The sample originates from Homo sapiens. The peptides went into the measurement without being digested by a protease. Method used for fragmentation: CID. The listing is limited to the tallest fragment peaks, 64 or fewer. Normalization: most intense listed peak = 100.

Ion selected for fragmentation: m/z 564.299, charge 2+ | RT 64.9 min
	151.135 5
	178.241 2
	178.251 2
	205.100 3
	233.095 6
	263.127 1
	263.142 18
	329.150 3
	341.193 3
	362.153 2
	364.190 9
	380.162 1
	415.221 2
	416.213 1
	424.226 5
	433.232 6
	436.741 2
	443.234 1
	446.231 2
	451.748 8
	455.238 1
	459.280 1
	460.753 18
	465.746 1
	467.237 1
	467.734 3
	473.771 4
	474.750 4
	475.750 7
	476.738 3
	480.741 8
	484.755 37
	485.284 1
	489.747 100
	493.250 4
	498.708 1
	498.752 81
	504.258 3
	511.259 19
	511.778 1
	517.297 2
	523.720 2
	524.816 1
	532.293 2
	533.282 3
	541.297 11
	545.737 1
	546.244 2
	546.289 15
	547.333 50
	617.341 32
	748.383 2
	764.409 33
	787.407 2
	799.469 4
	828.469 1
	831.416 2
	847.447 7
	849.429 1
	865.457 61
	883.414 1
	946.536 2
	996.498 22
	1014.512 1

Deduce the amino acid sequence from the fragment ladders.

Charge 2+ and m/z 564.299 put the neutral mass of the precursor at 1126.583 Da.

From the C-terminus, the y series, with water plus one proton (19.018) as its origin:
y2 263.142: +244.124 = a gap (could be F + P, or L/I + M, in either order)
y3 364.190: +101.048 = T
y4 511.259: +147.069 = F
y6 787.407: +276.148 = a gap (could be L/I + Y, in either order)
Remaining mass between the last y ion and MH+: 340.18 = a stretch that the mass alone does not identify

b series, N-terminal end first, starting from the mass of a proton (1.007):
b? 341.193: +340.186 = a stretch that the mass alone does not identify
b? 504.258: +163.065 = Y
b? 617.341: +113.083 = L/I
b? 764.409: +147.068 = F
b? 865.457: +101.048 = T
b? 996.498: +131.041 = M
Subtracting water and the last b ion from MH+: 113.08 = L/I

Result: (340.186 Da)YLFTML, incomplete where a mass is shown. Any L could be I.

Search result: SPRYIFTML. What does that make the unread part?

340.186 = SPR (calculated 340.186)
Peptide mass: 1126.585 Da (calculated).

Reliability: 99%
Annotation: 263.142: y2, 364.190: y3, 511.259: y4, 787.407: y6, 341.193: b3, 504.258: b4, 617.341: b5, 764.409: b6, 865.457: b7, 433.232: b7²⁺, 996.498: b8, 498.752: b8²⁺, 493.250: y4-H2O, 511.778: y8-H2O²⁺, 847.447: b7-H2O, 424.226: b7-H2O²⁺, 489.747: b8-H2O²⁺, 205.100: int. TM-CO, 233.095: int. TM, 362.153: int. FTM-H2O, 380.162: int. FTM